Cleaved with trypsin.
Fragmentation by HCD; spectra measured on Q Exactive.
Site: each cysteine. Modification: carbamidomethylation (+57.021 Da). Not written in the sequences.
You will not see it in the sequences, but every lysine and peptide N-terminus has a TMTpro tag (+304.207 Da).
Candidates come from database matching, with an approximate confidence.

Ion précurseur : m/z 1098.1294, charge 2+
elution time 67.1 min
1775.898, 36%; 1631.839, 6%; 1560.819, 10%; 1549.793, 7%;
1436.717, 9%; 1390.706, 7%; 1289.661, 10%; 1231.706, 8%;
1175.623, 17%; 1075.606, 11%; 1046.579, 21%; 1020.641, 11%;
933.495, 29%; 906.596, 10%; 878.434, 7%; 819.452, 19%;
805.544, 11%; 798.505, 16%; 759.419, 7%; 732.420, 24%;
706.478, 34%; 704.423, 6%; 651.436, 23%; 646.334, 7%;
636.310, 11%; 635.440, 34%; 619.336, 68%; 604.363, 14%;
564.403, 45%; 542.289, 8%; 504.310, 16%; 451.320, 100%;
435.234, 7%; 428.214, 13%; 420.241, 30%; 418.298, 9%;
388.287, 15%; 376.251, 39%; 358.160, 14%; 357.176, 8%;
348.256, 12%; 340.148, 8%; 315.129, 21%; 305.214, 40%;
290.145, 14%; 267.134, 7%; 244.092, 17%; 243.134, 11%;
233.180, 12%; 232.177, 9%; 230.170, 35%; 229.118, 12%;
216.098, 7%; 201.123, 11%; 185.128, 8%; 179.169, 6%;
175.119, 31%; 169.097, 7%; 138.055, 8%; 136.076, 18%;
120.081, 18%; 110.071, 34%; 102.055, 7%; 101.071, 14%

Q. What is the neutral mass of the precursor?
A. That works out to 2194.244 Da: (m/z − 1.00728) × 2.

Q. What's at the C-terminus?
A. K, that is, lysine.

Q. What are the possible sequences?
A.
1. AQDLSNLENTVAALK (almost certain)

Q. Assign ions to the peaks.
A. 451.320 (y_1) | 564.403 (y_2) | 635.440 (y_3) | 706.478 (y_4) | 805.544 (y_5) | 906.596 (y_6) | 1020.641 (y_7) | 376.251 (b_1) | 504.310 (b_2) | 619.336 (b_3) | 732.420 (b_4) | 819.452 (b_5) | 933.495 (b_6) | 1046.579 (b_7) | 1175.623 (b_8) | 1289.661 (b_9) | 1390.706 (b_10) | 1560.819 (b_12) | 348.256 (a_1) | 704.423 (a_4) | 185.128 (internal AL) | 201.123 (internal LS) | 216.098 (internal NT) | 229.118 (internal DL) | 243.134 (internal LE) | 244.092 (internal QD) | 357.176 (internal QDL) | 101.071 (imm Q) | 102.055 (imm E) | 305.214 (cleaved tag)

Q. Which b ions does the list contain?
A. b1, b2, b3, b4, b5, b6, b7, b8, b9, b10 and b12.

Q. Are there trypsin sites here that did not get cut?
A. There are none.